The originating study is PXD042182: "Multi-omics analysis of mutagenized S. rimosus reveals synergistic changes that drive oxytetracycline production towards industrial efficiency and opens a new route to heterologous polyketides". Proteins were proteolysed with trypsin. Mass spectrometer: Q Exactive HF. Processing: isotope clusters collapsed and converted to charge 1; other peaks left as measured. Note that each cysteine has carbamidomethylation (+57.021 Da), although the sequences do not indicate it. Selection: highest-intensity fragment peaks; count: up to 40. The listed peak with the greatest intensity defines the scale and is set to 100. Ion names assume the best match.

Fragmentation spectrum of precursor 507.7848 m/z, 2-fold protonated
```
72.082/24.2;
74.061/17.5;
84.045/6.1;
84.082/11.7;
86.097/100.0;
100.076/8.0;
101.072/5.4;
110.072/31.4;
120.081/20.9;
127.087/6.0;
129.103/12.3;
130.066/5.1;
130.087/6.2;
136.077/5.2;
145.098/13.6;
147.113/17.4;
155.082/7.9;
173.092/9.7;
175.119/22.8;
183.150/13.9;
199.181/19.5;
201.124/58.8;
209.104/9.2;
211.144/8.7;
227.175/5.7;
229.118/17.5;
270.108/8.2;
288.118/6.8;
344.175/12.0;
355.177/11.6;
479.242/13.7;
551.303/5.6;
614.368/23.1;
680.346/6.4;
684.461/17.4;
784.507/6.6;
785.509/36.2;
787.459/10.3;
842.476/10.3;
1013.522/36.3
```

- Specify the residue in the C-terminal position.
  The residue is lysine (K).

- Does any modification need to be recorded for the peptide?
  No.

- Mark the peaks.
  m/z 147.113: y1 +K
m/z 614.368: y5
m/z 842.476: y7 +DL
m/z 173.092: b2 +AT
m/z 288.118: b3 +D
m/z 129.103: y1-H2O
m/z 130.087: y1-NH3
m/z 155.082: b2-H2O
m/z 270.108: b3-H2O
m/z 145.098: a2
m/z 355.177: PWA internal
m/z 74.061: immonium T
m/z 84.082: immonium K-NH3
m/z 86.097: immonium L/I

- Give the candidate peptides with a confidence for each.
  ATDLPWALK
Confidence in the match: almost certain